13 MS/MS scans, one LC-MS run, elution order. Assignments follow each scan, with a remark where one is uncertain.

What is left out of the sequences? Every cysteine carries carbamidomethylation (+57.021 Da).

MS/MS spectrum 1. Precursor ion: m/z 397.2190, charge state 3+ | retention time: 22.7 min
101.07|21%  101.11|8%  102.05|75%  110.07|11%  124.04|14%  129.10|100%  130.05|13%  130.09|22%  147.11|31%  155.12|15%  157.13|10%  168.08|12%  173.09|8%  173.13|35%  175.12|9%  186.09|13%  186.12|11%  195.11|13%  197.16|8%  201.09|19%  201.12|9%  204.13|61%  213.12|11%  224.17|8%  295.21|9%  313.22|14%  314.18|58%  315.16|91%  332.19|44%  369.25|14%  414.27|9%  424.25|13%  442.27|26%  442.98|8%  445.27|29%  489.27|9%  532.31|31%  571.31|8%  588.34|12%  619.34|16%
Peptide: KLAEESSIQGK
Certainty: fair
Alternative assignments: KLAEESSLQGK [speculative]
Fragment assignments, taking the likeliest candidate: y1+ (147.11) | y2+ (204.13) | y3+ (332.19) | y4+ (445.27) | y5+ (532.31) | y6+ (619.34) | b3+ (313.22) | b4+ (442.27) | b5+ (571.31) | y1-H2O+ (129.10) | y1-NH3+ (130.09) | y2-H2O+ (186.12) | y3-H2O+ (314.18) | y3-NH3+ (315.16) | b2-H2O+ (224.17) | b3-H2O+ (295.21) | b4-H2O+ (424.25) | b4-NH3++ (213.12) | a1+ (101.11) | a4+ (414.27) | int AE-CO (173.09) | int SI-CO (173.13) | int QG (186.09) | int AE (201.09) | int SI (201.12) | immonium Q (101.07) | immonium E (102.05)

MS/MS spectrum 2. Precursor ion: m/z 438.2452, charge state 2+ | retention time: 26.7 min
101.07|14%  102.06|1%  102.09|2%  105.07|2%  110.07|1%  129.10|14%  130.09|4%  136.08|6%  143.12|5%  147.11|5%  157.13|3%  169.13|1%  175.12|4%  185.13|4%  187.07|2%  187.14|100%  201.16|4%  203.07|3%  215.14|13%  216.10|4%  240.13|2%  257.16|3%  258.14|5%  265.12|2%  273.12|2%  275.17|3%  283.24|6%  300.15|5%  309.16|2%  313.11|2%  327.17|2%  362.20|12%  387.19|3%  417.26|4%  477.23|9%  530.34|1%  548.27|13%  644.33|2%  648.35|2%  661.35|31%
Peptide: TILADSQK
Certainty: firm
Precursor error: -0.2 ppm; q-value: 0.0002; Order not shown by the fragments: T1-I2
Fragment assignments: y1+ (147.11) | y2+ (275.17) | y3+ (362.20) | y4+ (477.23) | y5+ (548.27) | y6+ (661.35) | b2+ (215.14) | y1-H2O+ (129.10) | y1-NH3+ (130.09) | y2-H2O+ (257.16) | y2-NH3+ (258.14) | y6-NH3+ (644.33) | a2+ (187.14) | int LA-CO (157.13) | int LA (185.13) | int AD (187.07) | int DS (203.07) | int SQ (216.10) | int LAD (300.15) | int LADS (387.19) | immonium Q (101.07)

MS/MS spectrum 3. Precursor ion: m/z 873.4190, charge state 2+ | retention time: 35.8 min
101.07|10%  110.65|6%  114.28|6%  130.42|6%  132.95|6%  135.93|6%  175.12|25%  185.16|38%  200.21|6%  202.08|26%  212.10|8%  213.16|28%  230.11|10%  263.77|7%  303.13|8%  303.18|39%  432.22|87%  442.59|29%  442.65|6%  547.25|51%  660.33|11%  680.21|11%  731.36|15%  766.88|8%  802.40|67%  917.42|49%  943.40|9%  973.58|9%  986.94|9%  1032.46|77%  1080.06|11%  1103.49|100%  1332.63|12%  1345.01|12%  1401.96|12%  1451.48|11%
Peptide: VLSNTQADDAAIDEQR
Certainty: firm
Precursor error: +0.4 ppm; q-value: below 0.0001; Order not shown by the fragments: V1-L2, S3-Q6
Fragment assignments: y1+ (175.12) | y2+ (303.18) | y3+ (432.22) | y4+ (547.25) | y5+ (660.33) | y6+ (731.36) | y7+ (802.40) | y8+ (917.42) | y9+ (1032.46) | y10+ (1103.49) | b2+ (213.16) | a2+ (185.16) | int SN (202.08) | int TQ-H2O (212.10) | int TQ (230.11) | int SNT (303.13) | immonium Q (101.07)

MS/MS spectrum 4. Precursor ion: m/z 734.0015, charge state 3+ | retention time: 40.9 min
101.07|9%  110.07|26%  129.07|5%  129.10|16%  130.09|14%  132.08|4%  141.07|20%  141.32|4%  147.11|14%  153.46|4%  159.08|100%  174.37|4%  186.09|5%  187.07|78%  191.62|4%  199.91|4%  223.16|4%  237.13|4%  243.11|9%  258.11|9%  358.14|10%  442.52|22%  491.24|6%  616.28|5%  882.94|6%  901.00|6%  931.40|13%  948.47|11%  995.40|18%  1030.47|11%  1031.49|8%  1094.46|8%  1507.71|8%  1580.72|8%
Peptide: DAADNQLQLHVGANM(ox)DQSEK
Certainty: good
Precursor error: -1.6 ppm; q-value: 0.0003; Order not shown by the fragments: D1-A2, D4-L9, G12-D16, Q17-E19
Fragment assignments: y1+ (147.11) | y4+ (491.24) | y9+ (995.40) | y10+ (1094.46) | y11++ (616.28) | b2+ (187.07) | b3+ (258.11) | y1-H2O+ (129.10) | y1-NH3+ (130.09) | y9-CH4SO+ (931.40) | a2+ (159.08) | int GA (129.07) | int AN (186.09) | int HV (237.13) | int NQ (243.11) | int DNQ (358.14) | immonium Q (101.07) | immonium H (110.07)

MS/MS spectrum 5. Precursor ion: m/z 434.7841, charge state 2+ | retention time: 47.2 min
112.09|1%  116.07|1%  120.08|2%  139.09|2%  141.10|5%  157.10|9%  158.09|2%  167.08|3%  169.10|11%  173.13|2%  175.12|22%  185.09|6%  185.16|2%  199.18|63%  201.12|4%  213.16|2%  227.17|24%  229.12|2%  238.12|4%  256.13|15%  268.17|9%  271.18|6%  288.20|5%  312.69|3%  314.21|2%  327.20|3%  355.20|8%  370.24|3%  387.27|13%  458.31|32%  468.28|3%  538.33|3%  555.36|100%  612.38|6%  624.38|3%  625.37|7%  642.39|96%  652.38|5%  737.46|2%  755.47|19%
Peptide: LLSPAVLR
Certainty: firm
Precursor error: -0.6 ppm; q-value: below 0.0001; Order not shown by the fragments: none
Fragment assignments: y1+ (175.12) | y2+ (288.20) | y3+ (387.27) | y4+ (458.31) | y5+ (555.36) | y6+ (642.39) | y7+ (755.47) | b2+ (227.17) | b3+ (314.21) | y1-NH3+ (158.09) | y2-NH3+ (271.18) | y3-NH3+ (370.24) | y5-NH3+ (538.33) | y6-H2O+ (624.38) | y6-NH3+ (625.37) | y6-H2O++ (312.69) | y7-H2O+ (737.46) | a2+ (199.18) | int PA-CO (141.10) | int SP-CO (157.10) | int SP-H2O (167.08) | int PA (169.10) | int LS-CO (173.13) | int SP (185.09) | int VL-CO (185.16) | int LS (201.12) | int VL (213.16) | int SPA-H2O (238.12) | int SPA (256.13) | int PAV (268.17) | int SPAV (355.20) | immonium R-NH3 (112.09)

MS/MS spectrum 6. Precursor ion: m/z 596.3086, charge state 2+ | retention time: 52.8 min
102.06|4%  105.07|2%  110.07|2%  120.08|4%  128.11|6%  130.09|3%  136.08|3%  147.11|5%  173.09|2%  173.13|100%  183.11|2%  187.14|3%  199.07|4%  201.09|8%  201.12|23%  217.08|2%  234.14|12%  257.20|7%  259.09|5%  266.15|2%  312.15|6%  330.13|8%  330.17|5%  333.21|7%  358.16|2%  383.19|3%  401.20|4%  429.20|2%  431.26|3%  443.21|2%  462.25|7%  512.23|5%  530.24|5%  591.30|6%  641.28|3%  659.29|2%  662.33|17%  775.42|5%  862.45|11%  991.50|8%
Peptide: SIESLAEEVSK
Certainty: firm
Precursor error: -0.3 ppm; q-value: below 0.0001; Order not shown by the fragments: S1-I2
Fragment assignments: y1+ (147.11) | y2+ (234.14) | y3+ (333.21) | y4+ (462.25) | y5+ (591.30) | y6+ (662.33) | y7+ (775.42) | y8+ (862.45) | y9+ (991.50) | b2+ (201.12) | b3+ (330.17) | y1-NH3+ (130.09) | b2-H2O+ (183.11) | b3-H2O+ (312.15) | a2+ (173.13) | int AE-CO (173.09) | int ES-H2O (199.07) | int AE (201.09) | int ES (217.08) | int EE (259.09) | int AEE (330.13) | int EEV (358.16) | int ESLA (401.20) | int AEEV (429.20) | int LAEE (443.21) | immonium E (102.06)

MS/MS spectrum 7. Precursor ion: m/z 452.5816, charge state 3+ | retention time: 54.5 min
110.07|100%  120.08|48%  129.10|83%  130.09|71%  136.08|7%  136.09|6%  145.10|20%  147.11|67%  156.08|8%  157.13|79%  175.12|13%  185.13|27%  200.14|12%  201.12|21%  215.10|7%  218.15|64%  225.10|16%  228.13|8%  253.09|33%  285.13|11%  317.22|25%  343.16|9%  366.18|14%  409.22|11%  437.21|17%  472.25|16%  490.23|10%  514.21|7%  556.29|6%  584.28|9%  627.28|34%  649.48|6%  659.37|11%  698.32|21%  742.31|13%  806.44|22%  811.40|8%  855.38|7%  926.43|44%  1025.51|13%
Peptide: IALDHFNLDVAK
Certainty: firm
Precursor error: -1.1 ppm; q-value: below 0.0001; Order not shown by the fragments: I1-A2, L3-D4, N7-D9
Fragment assignments: y1+ (147.11) | y2+ (218.15) | y3+ (317.22) | y6+ (659.37) | y7+ (806.44) | y8++ (472.25) | b2+ (185.13) | y1-H2O+ (129.10) | y1-NH3+ (130.09) | y2-H2O+ (200.14) | y2-NH3+ (201.12) | a2+ (157.13) | int DV (215.10) | int DH-CO (225.10) | int NL (228.13) | int DH (253.09) | int HF (285.13) | int NLD (343.16) | int LDH (366.18) | int ALDH (437.21) | int FNLD (490.23) | int DHFN (514.21) | immonium H (110.07) | immonium F (120.08)

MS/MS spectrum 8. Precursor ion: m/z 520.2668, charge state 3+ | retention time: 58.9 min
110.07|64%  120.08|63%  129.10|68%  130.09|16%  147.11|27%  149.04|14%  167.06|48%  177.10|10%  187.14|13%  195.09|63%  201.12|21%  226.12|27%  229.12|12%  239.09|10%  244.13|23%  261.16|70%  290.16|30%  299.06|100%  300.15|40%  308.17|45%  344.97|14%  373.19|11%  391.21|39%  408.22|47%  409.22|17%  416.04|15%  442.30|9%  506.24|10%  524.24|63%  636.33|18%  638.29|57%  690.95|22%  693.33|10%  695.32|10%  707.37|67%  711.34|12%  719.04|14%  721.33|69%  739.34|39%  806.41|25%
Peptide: HGITDNTLADIFNK
Certainty: firm
Precursor error: -0.1 ppm; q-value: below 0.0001; Order not shown by the fragments: H1-G2, D10-I11
Fragment assignments: y1+ (147.11) | y2+ (261.16) | y3+ (408.22) | y5+ (636.33) | y6+ (707.37) | b2+ (195.09) | b3+ (308.17) | b4+ (409.22) | b5+ (524.24) | b6+ (638.29) | b7+ (739.34) | y1-H2O+ (129.10) | y1-NH3+ (130.09) | y2-NH3+ (244.13) | b3-H2O+ (290.16) | b4-H2O+ (391.21) | b5-H2O+ (506.24) | b7-H2O+ (721.33) | a7+ (711.34) | int DI-CO (201.12) | int DI (229.12) | int LAD (300.15) | immonium H (110.07) | immonium F (120.08)

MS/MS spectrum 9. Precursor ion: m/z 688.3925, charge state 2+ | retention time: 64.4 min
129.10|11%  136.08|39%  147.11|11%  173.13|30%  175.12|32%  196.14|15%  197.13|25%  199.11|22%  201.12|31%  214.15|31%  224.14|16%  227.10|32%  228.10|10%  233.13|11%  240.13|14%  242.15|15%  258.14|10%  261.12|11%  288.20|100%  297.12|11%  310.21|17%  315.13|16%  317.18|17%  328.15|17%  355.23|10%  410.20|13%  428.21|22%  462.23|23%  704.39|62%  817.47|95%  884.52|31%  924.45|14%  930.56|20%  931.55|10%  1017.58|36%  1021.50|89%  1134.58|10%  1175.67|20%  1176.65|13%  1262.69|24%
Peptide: ISGTSIISLTDLR
Certainty: firm
Precursor error: -1.0 ppm; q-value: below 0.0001; Order not shown by the fragments: S8-D11
Fragment assignments: y1+ (175.12) | y2+ (288.20) | y6+ (704.39) | y7+ (817.47) | y8+ (930.56) | y9+ (1017.58) | y11+ (1175.67) | y12+ (1262.69) | b2+ (201.12) | b3+ (258.14) | b3-H2O+ (240.13) | b5-H2O+ (428.21) | a2+ (173.13)

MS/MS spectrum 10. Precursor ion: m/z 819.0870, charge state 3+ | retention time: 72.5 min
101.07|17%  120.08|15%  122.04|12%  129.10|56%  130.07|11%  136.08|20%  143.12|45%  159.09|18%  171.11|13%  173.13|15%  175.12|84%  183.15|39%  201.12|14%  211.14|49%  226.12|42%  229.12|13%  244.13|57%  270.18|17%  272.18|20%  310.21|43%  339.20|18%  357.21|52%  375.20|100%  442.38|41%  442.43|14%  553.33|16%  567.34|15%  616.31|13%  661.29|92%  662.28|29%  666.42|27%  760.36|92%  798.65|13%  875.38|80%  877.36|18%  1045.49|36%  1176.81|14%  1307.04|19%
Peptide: DKIPIVWLQDTTGIDVGNDAER
Certainty: good
Precursor error: +0.0 ppm; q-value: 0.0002; Order not shown by the fragments: D1-K2, P4-I5, W7-T12, G13-I14, G17-D19, A20-E21
Fragment assignments: y1+ (175.12) | y3+ (375.20) | y6+ (661.29) | y7+ (760.36) | y8+ (875.38) | y10+ (1045.49) | b2+ (244.13) | b3+ (357.21) | b5+ (567.34) | b6+ (666.42) | b2-H2O+ (226.12) | b3-H2O+ (339.20) | int GI-CO (143.12) | int GI (171.11) | int IP-CO (183.15) | int ID-CO (201.12) | int IP (211.14) | int ID (229.12) | int PIV (310.21) | immonium Q (101.07) | immonium W (159.09)

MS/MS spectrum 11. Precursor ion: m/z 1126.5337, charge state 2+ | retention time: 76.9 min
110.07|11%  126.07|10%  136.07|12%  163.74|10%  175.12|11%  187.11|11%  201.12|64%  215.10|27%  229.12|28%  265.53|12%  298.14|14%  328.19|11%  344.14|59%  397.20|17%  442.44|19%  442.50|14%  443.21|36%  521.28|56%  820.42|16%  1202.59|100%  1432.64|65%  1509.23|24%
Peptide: VDIDLSIDDPM(ox)MALADQFAR
Certainty: tentative
Alternative assignments: VDIDLSIDDPMM(ox)ALADQFAR [speculative]
Fragment assignments, taking the likeliest candidate: y1+ (175.12) | y4+ (521.28) | y7+ (820.42) | b2+ (215.10) | b3+ (328.19) | b4+ (443.21) | b13+ (1432.64) | y11-CH4SO+ (1202.59) | a2+ (187.11) | int DID (344.14)

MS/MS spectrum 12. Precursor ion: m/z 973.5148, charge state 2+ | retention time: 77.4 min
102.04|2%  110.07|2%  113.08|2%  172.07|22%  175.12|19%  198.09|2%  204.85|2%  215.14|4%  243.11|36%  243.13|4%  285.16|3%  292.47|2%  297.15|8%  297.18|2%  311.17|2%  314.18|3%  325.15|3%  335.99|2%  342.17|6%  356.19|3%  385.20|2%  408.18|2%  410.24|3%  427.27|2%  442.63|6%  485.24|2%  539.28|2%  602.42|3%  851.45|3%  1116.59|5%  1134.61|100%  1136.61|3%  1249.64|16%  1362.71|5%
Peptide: GNAVLEIDPSVTFSIIDR
Certainty: good
Precursor error: -0.3 ppm; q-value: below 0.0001; Order not shown by the fragments: G1-N2, L5-E6, P9-D17
Fragment assignments: y1+ (175.12) | y10+ (1134.61) | y11+ (1249.64) | y12+ (1362.71) | b2+ (172.07) | b3+ (243.11) | b4+ (342.17) | y10-H2O+ (1116.59) | b4-NH3+ (325.15) | a4+ (314.18) | int LE-CO (215.14) | int LE (243.13) | int NAV (285.16) | int PSVT (385.20)

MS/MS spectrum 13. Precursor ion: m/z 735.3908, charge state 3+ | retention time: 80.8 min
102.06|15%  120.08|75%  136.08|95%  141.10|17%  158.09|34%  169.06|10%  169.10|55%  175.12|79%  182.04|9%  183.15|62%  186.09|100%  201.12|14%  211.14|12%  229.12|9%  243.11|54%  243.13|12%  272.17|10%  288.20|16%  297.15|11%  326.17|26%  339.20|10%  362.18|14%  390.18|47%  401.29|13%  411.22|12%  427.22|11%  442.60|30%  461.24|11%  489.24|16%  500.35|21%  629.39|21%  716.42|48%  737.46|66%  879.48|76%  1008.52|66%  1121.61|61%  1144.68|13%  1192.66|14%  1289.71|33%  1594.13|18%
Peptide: NAGFVPIDTPALEYSEVLLR
Certainty: firm
Precursor error: -0.9 ppm; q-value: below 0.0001; Order not shown by the fragments: N1-A2, P6-T9
Fragment assignments: y1+ (175.12) | y2+ (288.20) | y3+ (401.29) | y4+ (500.35) | y5+ (629.39) | y6+ (716.42) | y7+ (879.48) | y8+ (1008.52) | y9+ (1121.61) | y10+ (1192.66) | y11+ (1289.71) | b2+ (186.09) | b3+ (243.11) | b4+ (390.18) | b5+ (489.24) | b2-NH3+ (169.06) | a2+ (158.09) | a4+ (362.18) | int PA-CO (141.10) | int PA (169.10) | int PI-CO (183.15) | int ID-CO (201.12) | int PI (211.14) | int ID (229.12) | int LE (243.13) | int PID (326.17) | int PALE (411.22) | int PIDT (427.22) | immonium E (102.06) | immonium F (120.08) | immonium Y (136.08)

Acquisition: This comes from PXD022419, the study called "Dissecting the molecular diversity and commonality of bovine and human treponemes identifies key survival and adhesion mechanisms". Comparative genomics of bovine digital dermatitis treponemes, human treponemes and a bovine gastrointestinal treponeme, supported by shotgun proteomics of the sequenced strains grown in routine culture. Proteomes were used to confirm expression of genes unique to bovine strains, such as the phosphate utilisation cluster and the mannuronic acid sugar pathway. Digestion was done with trypsin. Measured on Q Exactive.